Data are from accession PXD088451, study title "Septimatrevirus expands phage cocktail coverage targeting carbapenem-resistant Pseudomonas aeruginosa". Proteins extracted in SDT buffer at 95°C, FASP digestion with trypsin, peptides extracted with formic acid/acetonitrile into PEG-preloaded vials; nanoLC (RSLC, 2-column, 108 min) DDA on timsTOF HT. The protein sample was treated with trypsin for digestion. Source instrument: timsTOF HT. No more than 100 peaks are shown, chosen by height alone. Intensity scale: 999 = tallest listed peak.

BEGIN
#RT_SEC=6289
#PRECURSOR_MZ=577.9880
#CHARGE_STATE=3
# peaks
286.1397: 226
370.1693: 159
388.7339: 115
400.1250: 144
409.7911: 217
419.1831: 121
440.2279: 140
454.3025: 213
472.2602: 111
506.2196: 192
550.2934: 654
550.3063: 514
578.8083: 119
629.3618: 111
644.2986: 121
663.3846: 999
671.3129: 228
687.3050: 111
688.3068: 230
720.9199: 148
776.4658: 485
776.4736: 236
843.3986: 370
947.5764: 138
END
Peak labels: 550.2934 y6; 663.3846 y7; 776.4658 y8; 388.7339 y8^2+; 687.3050 b7; 843.3986 b9
Match: GNVVDMAVGIIIGAAFGK [probable, 90%]
Modified residues: none; Calculated monoisotopic mass: 1730.9389 Da; Intensity explained: 45%; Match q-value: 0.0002; Precursor neutral mass: 1730.942 Da